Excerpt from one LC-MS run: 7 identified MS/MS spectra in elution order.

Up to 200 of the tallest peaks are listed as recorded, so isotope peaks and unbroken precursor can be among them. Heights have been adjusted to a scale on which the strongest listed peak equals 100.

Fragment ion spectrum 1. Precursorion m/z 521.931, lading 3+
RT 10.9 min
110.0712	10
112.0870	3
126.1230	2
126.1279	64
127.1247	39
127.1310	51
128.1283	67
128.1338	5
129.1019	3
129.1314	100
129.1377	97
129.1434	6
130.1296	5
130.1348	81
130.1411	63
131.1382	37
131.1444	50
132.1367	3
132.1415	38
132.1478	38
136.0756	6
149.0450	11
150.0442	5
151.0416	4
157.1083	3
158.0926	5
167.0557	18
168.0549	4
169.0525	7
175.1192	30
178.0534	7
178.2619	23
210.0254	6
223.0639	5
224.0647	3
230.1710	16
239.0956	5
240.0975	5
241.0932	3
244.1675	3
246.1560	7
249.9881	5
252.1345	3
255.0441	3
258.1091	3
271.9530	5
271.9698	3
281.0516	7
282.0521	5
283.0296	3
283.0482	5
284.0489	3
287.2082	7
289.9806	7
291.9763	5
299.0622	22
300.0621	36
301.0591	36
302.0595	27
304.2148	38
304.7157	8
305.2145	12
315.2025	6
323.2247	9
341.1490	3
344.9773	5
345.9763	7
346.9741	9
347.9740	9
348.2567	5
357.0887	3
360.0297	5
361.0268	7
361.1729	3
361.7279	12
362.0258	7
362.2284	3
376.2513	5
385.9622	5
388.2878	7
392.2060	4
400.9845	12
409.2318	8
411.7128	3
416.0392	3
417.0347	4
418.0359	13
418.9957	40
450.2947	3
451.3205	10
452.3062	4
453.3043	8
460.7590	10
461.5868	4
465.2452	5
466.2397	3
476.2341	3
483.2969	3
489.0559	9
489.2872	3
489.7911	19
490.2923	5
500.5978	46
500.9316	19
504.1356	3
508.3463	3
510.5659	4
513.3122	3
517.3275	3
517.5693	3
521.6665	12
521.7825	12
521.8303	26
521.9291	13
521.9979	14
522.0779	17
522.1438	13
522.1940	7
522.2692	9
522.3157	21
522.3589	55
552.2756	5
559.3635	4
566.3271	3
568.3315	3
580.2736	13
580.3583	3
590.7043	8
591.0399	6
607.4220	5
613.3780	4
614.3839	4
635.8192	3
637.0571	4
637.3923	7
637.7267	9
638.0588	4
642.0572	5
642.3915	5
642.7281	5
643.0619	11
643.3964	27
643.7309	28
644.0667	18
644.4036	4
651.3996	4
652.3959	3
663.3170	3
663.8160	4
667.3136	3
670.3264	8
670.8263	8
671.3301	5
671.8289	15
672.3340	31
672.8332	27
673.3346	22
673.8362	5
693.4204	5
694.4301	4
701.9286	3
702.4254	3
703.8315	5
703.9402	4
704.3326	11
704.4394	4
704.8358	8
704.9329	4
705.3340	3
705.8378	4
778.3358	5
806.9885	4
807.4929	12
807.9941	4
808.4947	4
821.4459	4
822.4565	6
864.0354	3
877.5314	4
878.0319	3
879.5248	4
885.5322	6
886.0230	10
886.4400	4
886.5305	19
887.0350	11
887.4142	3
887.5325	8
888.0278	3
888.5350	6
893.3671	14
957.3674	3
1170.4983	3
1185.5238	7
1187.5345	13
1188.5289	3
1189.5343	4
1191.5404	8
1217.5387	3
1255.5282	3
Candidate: [TMTpro]-C[Carbamidomethyl]DM[Oxidation]DDK[TMTpro]R
Posterior probability: 0.90
Lower-ranked matches: n/a
Peaks accounted for:
112.0870	imm(R-NH3)
126.1230	reporter
126.1279	reporter
127.1247	reporter
127.1310	reporter
128.1283	reporter
128.1338	reporter
129.1314	reporter
129.1377	reporter
129.1434	reporter
130.1296	reporter
130.1348	reporter
130.1411	reporter
131.1382	reporter
131.1444	reporter
132.1367	reporter
132.1415	reporter
132.1478	reporter
157.1083	y1-H2O
158.0926	y1-NH3
175.1192	y1
304.2148	y2++
304.7157	y2++ iso1
305.2145	whole tag
361.7279	y3++
362.2284	y3++ iso1
465.2452	b1
500.5978	parent-CH4SO+++
500.9316	parent-CH4SO+++ iso1
521.9291	parent+++
552.2756	a2
580.2736	b2
607.4220	y2
704.4394	y3-H2O
778.3358	b4-CH4SO
893.3671	b5-CH4SO
957.3674	b5

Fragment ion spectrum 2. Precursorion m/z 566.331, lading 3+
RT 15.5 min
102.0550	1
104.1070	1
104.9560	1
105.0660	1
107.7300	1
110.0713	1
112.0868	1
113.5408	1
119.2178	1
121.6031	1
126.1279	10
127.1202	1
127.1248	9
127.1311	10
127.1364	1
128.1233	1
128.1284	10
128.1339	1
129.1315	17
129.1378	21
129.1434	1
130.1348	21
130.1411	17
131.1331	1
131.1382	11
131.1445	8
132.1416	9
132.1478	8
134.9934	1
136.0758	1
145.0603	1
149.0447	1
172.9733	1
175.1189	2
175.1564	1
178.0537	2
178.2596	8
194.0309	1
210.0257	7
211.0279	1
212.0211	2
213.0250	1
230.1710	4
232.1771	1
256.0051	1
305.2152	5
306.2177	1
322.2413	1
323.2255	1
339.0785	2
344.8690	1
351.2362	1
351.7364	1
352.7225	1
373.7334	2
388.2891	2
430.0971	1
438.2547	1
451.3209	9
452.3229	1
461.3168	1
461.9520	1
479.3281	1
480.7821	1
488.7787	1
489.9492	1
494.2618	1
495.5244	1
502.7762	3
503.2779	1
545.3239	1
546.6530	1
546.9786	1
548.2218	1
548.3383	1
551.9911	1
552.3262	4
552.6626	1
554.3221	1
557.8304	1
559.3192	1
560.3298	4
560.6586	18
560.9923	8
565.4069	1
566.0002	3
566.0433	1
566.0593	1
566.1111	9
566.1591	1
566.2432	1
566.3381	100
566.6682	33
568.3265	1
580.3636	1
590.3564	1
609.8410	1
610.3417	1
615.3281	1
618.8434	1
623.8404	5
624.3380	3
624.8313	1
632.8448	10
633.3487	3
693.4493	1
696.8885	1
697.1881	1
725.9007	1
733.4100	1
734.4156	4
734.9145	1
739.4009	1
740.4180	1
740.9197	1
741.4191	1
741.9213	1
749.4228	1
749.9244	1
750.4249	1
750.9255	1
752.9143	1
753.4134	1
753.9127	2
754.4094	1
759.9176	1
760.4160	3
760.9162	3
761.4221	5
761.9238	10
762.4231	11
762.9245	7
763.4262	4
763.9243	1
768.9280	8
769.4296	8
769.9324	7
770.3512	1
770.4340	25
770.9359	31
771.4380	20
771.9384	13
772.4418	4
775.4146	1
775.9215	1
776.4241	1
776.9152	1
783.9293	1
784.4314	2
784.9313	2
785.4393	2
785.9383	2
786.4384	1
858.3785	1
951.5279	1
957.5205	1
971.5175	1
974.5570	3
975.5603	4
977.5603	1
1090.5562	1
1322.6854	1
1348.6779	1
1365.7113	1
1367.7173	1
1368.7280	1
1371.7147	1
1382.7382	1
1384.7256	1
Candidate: [TMTpro]-REREEIEK[TMTpro]
Posterior probability: 0.90
Lower-ranked matches: n/a
Peaks accounted for:
102.0550	imm(E)
112.0868	imm(R-NH3)
126.1279	reporter
127.1202	reporter
127.1248	reporter
127.1311	reporter
127.1364	reporter
128.1233	reporter
128.1284	reporter
128.1339	reporter
129.1315	reporter
129.1378	reporter
129.1434	reporter
130.1348	reporter
130.1411	reporter
131.1331	reporter
131.1382	reporter
131.1445	reporter
132.1416	reporter
132.1478	reporter
305.2152	whole tag
306.2177	whole tag iso1
373.7334	b3++
438.2547	b4++
451.3209	y1
452.3229	y1 iso1
461.3168	b1
494.2618	b5-NH3++
502.7762	b5++
503.2779	b5++ iso1
554.3221	y6++
559.3192	b6++
560.3298	parent-H2O+++
560.6586	parent-NH3+++
560.9923	parent-NH3+++ iso1
566.3381	parent+++
566.6682	parent+++ iso1
580.3636	y2
590.3564	b2
609.8410	y7-H2O++
610.3417	y7-H2O++ iso1
615.3281	b7-NH3++
618.8434	y7++
623.8404	b7++
624.3380	b7++ iso1
693.4493	y3
951.5279	y5

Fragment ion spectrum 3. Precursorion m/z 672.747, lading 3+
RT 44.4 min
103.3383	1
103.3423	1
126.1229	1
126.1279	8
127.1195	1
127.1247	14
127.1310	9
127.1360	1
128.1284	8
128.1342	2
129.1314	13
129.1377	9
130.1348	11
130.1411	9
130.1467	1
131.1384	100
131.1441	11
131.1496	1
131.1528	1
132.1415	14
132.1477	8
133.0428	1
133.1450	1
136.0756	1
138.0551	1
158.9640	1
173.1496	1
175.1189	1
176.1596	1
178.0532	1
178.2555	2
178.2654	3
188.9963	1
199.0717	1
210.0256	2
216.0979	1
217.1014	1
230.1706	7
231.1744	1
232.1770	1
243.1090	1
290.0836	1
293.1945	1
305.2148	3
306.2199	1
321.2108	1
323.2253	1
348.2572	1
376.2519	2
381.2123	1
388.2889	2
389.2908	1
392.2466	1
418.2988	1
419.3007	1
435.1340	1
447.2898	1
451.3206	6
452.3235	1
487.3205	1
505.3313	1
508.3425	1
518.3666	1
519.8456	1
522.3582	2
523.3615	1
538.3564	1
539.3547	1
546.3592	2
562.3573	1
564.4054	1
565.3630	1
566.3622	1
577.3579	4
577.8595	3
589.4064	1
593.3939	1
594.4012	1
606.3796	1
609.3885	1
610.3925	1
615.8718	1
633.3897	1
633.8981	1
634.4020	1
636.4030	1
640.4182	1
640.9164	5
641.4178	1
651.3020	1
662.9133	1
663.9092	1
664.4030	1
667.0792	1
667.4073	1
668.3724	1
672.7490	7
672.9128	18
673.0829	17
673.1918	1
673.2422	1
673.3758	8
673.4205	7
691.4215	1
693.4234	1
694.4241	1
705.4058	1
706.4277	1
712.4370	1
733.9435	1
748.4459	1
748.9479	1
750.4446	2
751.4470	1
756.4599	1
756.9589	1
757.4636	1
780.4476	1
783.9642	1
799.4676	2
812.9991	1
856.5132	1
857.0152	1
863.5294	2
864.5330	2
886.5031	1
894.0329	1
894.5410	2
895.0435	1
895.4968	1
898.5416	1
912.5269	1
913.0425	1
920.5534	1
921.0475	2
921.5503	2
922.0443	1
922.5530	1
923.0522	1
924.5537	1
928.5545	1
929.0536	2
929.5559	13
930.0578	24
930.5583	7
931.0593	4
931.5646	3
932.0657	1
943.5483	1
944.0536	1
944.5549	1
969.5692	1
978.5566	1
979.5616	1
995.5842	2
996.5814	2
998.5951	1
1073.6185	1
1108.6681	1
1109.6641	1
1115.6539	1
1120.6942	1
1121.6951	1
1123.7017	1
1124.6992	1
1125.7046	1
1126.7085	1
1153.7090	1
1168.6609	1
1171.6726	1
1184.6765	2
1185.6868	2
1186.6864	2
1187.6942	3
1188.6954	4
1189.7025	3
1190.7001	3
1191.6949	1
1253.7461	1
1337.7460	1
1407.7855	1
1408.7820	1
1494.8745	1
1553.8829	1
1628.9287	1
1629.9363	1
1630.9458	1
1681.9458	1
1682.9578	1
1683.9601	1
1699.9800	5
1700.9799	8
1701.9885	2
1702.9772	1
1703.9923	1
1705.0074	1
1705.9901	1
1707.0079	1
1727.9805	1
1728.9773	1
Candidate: [TMTpro]-SLTK[TMTpro]DLGGNAK[TMTpro]
Posterior probability: 0.90
Lower-ranked matches: n/a
Peaks accounted for:
126.1229	reporter
126.1279	reporter
127.1195	reporter
127.1247	reporter
127.1310	reporter
127.1360	reporter
128.1284	reporter
128.1342	reporter
129.1314	reporter
129.1377	reporter
130.1348	reporter
130.1411	reporter
130.1467	reporter
131.1384	reporter
131.1441	reporter
131.1496	reporter
132.1415	reporter
132.1477	reporter
133.1450	reporter
305.2148	whole tag
306.2199	whole tag iso1
392.2466	b1
451.3206	y1
452.3235	y1 iso1
487.3205	b2-H2O
505.3313	b2
519.8456	b4++
522.3582	y2
523.3615	y2 iso1
577.3579	b5++
577.8595	b5++ iso1
606.3796	b3
636.4030	y3
667.0792	parent-NH3+++
667.4073	parent-NH3+++ iso1
672.7490	parent+++
693.4234	y4
694.4241	y4 iso1
750.4446	y5
751.4470	y5 iso1
756.4599	y9++
756.9589	y9++ iso1
757.4636	y9++ iso2
812.9991	y10++
863.5294	y6
864.5330	y6 iso1
978.5566	y7
979.5616	y7 iso1
1153.7090	b5
1494.8745	b9

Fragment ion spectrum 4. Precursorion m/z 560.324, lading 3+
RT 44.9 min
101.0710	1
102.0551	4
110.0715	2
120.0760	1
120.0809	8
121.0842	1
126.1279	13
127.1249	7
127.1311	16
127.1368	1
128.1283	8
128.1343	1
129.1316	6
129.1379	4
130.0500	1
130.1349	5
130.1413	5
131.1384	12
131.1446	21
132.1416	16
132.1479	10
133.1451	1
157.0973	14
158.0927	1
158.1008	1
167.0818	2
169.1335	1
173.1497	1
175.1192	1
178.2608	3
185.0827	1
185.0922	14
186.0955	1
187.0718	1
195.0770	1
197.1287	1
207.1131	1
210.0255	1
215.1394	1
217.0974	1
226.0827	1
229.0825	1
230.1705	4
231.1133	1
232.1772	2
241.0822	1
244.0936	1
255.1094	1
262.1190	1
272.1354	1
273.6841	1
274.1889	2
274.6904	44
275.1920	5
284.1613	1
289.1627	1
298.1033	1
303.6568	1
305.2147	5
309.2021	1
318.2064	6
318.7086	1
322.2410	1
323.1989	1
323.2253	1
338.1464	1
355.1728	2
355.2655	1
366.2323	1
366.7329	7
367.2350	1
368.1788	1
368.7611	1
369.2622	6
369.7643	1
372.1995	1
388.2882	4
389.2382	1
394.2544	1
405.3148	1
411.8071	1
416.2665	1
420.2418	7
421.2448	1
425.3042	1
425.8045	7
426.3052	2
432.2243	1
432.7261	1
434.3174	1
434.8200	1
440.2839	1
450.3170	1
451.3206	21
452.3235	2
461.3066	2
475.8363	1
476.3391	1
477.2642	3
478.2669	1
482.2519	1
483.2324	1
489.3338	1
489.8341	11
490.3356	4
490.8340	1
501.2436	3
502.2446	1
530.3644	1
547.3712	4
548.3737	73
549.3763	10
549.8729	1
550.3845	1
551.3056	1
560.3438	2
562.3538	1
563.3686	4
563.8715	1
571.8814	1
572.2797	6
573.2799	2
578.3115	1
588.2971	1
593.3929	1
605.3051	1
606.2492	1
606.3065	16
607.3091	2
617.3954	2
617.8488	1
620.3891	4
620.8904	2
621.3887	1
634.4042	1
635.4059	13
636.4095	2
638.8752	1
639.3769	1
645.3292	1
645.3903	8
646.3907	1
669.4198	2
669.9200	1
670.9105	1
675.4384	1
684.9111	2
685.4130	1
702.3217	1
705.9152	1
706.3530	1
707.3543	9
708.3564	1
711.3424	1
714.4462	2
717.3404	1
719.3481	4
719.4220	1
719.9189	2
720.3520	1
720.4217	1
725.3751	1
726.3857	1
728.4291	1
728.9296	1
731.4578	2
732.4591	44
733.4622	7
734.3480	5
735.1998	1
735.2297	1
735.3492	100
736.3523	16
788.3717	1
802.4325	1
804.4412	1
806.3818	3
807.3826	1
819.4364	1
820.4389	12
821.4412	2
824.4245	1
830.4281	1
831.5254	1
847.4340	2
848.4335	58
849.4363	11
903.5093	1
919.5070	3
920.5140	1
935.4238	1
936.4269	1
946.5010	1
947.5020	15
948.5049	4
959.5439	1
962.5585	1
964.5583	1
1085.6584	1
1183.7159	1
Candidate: [TMTpro]-DGEEIVPSPK[TMTpro]
Posterior probability: 0.99
Lower-ranked matches: n/a
Peaks accounted for:
102.0551	imm(E)
126.1279	reporter
127.1249	reporter
127.1311	reporter
127.1368	reporter
128.1283	reporter
128.1343	reporter
129.1316	reporter
129.1379	reporter
130.1349	reporter
130.1413	reporter
131.1384	reporter
131.1446	reporter
132.1416	reporter
132.1479	reporter
133.1451	reporter
157.0973	int. PS-CO
158.1008	int. PS-CO iso1
167.0818	int. PS-H2O
169.1335	int. VP-CO
185.0922	int. PS
186.0955	int. PS iso1
187.0718	int. GE
197.1287	int. VP
274.6904	y2++
275.1920	y2++ iso1
284.1613	int. VPS
305.2147	whole tag
309.2021	y3-H2O++
318.2064	y3++
318.7086	y3++ iso1
366.7329	y4++
367.2350	y4++ iso1
416.2665	y5++
420.2418	b1
421.2448	b1 iso1
451.3206	y1
452.3235	y1 iso1
477.2642	b2
478.2669	b2 iso1
530.3644	y2-H2O
548.3737	y2
549.3763	y2 iso1
550.3845	y2 iso2
578.3115	a3
588.2971	b3-H2O
606.3065	b3
607.3091	b3 iso1
617.3954	y3-H2O
635.4059	y3
636.4095	y3 iso1
707.3543	a4
708.3564	a4 iso1
714.4462	y4-H2O
717.3404	b4-H2O
732.4591	y4
733.4622	y4 iso1
735.3492	b4
736.3523	b4 iso1
820.4389	a5
821.4412	a5 iso1
830.4281	b5-H2O
831.5254	y5
848.4335	b5
849.4363	b5 iso1
919.5070	a6
920.5140	a6 iso1
947.5020	b6
948.5049	b6 iso1

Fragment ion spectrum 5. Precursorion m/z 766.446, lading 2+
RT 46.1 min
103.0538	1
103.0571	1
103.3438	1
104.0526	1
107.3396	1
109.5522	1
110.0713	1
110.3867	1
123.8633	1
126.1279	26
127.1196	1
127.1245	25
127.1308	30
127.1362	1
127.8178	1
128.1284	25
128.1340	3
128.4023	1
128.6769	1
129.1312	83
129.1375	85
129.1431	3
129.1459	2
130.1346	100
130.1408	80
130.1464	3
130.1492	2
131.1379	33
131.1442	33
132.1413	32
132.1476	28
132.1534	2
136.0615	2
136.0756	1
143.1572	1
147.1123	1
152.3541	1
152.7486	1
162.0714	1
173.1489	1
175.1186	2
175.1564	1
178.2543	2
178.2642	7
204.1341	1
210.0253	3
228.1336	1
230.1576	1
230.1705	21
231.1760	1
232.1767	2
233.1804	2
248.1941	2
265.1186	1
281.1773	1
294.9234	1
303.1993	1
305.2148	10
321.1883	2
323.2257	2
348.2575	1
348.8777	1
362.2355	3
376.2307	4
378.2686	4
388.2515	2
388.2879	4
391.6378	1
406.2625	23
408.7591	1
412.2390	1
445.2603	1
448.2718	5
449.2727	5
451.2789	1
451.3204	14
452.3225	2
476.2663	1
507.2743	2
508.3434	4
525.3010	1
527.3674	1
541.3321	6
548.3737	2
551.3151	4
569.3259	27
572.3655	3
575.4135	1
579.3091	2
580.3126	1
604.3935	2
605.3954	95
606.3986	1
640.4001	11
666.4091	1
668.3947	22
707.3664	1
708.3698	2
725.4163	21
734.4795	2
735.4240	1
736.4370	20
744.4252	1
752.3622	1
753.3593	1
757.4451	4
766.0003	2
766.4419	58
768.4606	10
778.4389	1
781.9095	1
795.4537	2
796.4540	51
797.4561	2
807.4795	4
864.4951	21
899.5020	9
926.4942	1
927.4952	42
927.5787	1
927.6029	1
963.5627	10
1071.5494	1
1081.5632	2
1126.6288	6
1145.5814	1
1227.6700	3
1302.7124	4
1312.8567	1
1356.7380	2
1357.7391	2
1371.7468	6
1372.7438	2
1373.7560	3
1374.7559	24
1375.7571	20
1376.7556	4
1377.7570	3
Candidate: [TMTpro]-TYVGAMPGK[TMTpro]
Posterior probability: 0.99
Lower-ranked matches: n/a
Peaks accounted for:
104.0526	imm(M)
126.1279	reporter
127.1196	reporter
127.1245	reporter
127.1308	reporter
127.1362	reporter
128.1284	reporter
128.1340	reporter
129.1312	reporter
129.1375	reporter
129.1431	reporter
129.1459	reporter
130.1346	reporter
130.1408	reporter
130.1464	reporter
131.1379	reporter
131.1442	reporter
132.1413	reporter
132.1476	reporter
132.1534	reporter
136.0756	imm(Y)
228.1336	int. VGA
305.2148	whole tag
378.2686	a1
406.2625	b1
451.3204	y1
452.3225	y1 iso1
508.3434	y2
541.3321	a2
551.3151	b2-H2O
569.3259	b2
605.3954	y3
606.3986	y3 iso1
640.4001	a3
668.3947	b3
725.4163	b4
736.4370	y4
757.4451	parent-H2O++
766.4419	parent++
768.4606	a5
778.4389	b5-H2O
796.4540	b5
797.4561	b5 iso1
807.4795	y5
864.4951	y6
899.5020	a6
927.4952	b6
963.5627	y7
1081.5632	b8
1126.6288	y8

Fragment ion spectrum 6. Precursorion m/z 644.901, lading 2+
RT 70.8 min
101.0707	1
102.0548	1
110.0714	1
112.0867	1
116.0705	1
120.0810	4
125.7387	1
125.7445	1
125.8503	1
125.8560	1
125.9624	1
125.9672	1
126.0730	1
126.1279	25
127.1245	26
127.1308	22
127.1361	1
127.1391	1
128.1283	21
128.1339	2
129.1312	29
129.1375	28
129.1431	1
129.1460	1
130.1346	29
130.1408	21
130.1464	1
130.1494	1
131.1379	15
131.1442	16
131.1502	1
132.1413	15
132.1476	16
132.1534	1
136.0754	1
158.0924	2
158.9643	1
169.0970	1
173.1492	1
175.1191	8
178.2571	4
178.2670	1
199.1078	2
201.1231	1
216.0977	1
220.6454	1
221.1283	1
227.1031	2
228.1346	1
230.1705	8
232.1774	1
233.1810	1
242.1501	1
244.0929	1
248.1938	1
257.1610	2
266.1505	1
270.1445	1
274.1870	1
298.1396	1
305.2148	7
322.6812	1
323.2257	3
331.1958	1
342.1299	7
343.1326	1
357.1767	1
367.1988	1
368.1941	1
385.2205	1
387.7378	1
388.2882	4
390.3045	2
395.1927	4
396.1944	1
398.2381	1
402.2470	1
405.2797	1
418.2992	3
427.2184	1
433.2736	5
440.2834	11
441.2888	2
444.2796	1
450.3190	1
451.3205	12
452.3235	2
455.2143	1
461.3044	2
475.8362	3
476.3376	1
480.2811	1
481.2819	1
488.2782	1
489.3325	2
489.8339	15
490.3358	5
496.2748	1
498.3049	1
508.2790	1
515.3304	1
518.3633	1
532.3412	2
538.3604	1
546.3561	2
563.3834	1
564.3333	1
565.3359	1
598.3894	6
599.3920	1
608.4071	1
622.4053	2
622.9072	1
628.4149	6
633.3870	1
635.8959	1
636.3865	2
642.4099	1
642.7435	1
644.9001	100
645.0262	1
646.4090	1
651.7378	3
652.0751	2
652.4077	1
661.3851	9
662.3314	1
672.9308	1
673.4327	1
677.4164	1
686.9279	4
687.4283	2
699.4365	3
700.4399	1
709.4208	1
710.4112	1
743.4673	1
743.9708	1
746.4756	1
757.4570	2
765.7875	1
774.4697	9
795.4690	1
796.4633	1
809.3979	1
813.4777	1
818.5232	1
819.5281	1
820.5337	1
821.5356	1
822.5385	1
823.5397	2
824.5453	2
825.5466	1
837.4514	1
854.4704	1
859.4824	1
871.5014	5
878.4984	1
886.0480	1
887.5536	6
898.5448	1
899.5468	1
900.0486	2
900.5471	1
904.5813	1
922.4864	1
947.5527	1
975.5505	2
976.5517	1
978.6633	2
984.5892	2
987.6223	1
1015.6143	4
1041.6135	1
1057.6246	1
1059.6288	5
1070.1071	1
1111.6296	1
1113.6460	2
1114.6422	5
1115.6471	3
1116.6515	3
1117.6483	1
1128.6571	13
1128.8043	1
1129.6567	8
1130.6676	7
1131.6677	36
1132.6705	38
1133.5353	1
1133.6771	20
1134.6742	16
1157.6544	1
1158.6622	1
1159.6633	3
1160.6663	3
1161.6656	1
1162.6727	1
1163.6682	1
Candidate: [TMTpro]-LNEILQVR
Posterior probability: 0.99
Lower-ranked matches: n/a
Peaks accounted for:
101.0707	imm(Q)
102.0548	imm(E)
112.0867	imm(R-NH3)
126.1279	reporter
127.1245	reporter
127.1308	reporter
127.1361	reporter
127.1391	reporter
128.1283	reporter
128.1339	reporter
129.1312	reporter
129.1375	reporter
129.1431	reporter
129.1460	reporter
130.1346	reporter
130.1408	reporter
130.1464	reporter
131.1379	reporter
131.1442	reporter
131.1502	reporter
132.1413	reporter
132.1476	reporter
132.1534	reporter
158.0924	y1-NH3
175.1191	y1
257.1610	y2-NH3
274.1870	y2
305.2148	whole tag
385.2205	y3-NH3
390.3045	a1
402.2470	y3
418.2992	b1
498.3049	y4-NH3
515.3304	y4
532.3412	b2
628.4149	y5
633.3870	a3
635.8959	parent-H2O++
636.3865	parent-NH3++
644.9001	parent++
661.3851	b3
746.4756	a4
757.4570	y6
774.4697	b4
854.4704	y7-NH3
871.5014	y7
887.5536	b5
987.6223	a6
1015.6143	b6

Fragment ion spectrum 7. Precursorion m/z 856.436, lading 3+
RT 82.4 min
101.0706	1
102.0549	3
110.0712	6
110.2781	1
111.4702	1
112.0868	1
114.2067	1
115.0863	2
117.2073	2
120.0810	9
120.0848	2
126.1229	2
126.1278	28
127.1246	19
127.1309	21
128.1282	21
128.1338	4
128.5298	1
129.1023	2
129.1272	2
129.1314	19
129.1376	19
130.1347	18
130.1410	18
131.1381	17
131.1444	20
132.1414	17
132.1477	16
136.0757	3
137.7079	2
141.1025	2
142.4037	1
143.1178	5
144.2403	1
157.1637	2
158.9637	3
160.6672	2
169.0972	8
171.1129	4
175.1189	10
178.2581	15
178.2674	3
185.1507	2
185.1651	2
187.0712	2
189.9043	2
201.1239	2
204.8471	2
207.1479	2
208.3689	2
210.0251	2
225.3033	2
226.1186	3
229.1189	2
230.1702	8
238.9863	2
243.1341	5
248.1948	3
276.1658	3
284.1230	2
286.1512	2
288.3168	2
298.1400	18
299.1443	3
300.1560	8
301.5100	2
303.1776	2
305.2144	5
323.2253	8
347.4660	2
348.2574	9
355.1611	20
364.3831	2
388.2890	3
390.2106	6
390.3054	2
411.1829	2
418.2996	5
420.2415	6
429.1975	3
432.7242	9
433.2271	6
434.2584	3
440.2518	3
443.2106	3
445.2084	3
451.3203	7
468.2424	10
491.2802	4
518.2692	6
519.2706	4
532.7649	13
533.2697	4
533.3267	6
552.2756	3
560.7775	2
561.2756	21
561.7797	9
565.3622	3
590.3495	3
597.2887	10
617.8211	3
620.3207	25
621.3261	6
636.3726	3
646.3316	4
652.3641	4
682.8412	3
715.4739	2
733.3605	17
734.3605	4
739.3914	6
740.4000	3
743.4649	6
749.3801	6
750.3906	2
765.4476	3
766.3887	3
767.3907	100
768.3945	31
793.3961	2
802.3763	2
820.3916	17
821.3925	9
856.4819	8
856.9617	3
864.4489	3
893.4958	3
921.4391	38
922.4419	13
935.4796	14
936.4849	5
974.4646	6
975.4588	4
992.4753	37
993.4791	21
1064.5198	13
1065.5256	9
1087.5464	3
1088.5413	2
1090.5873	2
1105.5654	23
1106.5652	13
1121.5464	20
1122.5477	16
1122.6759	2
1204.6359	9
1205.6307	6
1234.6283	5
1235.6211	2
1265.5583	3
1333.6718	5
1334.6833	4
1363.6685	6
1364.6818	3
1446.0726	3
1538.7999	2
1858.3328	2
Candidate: [TMTpro]-DAEFPAEGLEVLATSSQQSQR
Posterior probability: 0.99
Lower-ranked matches: n/a
Peaks accounted for:
101.0706	imm(Q)
102.0549	imm(E)
112.0868	imm(R-NH3)
120.0810	imm(F)
126.1229	reporter
126.1278	reporter
127.1246	reporter
127.1309	reporter
128.1282	reporter
128.1338	reporter
129.1272	reporter
129.1314	reporter
129.1376	reporter
130.1347	reporter
130.1410	reporter
131.1381	reporter
131.1444	reporter
132.1414	reporter
132.1477	reporter
141.1025	int. PA-CO
143.1178	int. GL-CO
169.0972	int. PA
171.1129	int. GL
175.1189	y1
187.0712	int. EG
201.1239	int. EV-CO
229.1189	int. EV
243.1341	int. LE
286.1512	y2-NH3
298.1400	int. PAE
299.1443	int. PAE iso1
300.1560	int. EGL
303.1776	y2
305.2144	whole tag
355.1611	int. PAEG
390.2106	y3
420.2415	b1
429.1975	int. EGLE
445.2084	int. AEFP
468.2424	int. PAEGL
491.2802	b2
518.2692	y4
519.2706	y4 iso1
597.2887	int. PAEGLE
620.3207	b3
621.3261	b3 iso1
646.3316	y5
733.3605	y6
734.3605	y6 iso1
739.3914	a4
740.4000	a4 iso1
749.3801	b4-H2O
767.3907	b4
768.3945	b4 iso1
802.3763	y7-H2O
820.3916	y7
821.3925	y7 iso1
864.4489	b5
921.4391	y8
922.4419	y8 iso1
935.4796	b6
936.4849	b6 iso1
974.4646	y9-H2O
992.4753	y9
993.4791	y9 iso1
1064.5198	b7
1065.5256	b7 iso1
1087.5464	y10-H2O
1088.5413	y10-H2O iso1
1105.5654	y10
1106.5652	y10 iso1
1121.5464	b8
1122.5477	b8 iso1
1204.6359	y11
1205.6307	y11 iso1
1234.6283	b9
1235.6211	b9 iso1
1333.6718	y12
1334.6833	y12 iso1
1363.6685	b10
1364.6818	b10 iso1

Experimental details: The sample was obtained from Mus musculus. The sample: material: heart. Digestion enzyme: trypsin. Fragment spectra were generated by HCD and measured on Orbitrap Fusion Lumos.